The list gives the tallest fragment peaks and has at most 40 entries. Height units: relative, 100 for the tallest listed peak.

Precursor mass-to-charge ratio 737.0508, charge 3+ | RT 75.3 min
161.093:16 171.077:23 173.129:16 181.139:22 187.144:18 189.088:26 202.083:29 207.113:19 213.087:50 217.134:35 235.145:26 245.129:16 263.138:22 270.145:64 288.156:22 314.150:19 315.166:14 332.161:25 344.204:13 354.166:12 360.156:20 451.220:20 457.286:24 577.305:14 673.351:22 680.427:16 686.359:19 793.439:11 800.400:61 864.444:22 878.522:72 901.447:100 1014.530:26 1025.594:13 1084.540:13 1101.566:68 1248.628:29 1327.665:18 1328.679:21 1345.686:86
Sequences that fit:
#1 STVYVSNLPFSLTNNDLYR(+6.02) - firm, 99%
Error: +6.7 ppm
Share of listed intensity explained: 78%
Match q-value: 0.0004
Protein: Zinc finger CCHC-type and RNA-binding motif-containing protein 1 (ZCRB1, Q8TBF4)
Residues: 10-28
Neutral mass: 2208.131 Da
Order not fixed by the main ion series: S1-T2, V5-L8, N15-D16
What each peak is: y7 901.447 | y11 1345.686 | y9 1101.566 | b3-H2O 270.145 | y6 800.400 | internal-PF-CO 217.134 | internal-SN 202.083 | y10 1248.628 | internal-VY-CO 235.145 | y8 1014.530 | b2 189.088 | internal-PFS 332.161 | y3 457.286 | b2-H2O 171.077 | y1 181.139 | b8 864.444 | internal-VY 263.138 | b3 288.156 | y11++ 673.351 | y11-H2O isotope 1328.679 | b4 451.220 | y5 686.359 | internal-PFS-H2O 314.150 | y11-H2O 1327.665 | internal-PF 245.129 | a2 161.093 | internal-SNL 315.166 | y2 344.204 | y9-NH3 1084.540

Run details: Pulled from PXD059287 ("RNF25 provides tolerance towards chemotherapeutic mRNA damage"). Taxonomy: Homo sapiens. Recorded for this sample: strain: HAP1; material: cells; dose: 5 µM; time: 4 hours; extract: diGly (ubiquitin remnant) peptide enrichment. The protease used was trypsin. MS2 spectra: HCD, acquired on Q Exactive Plus.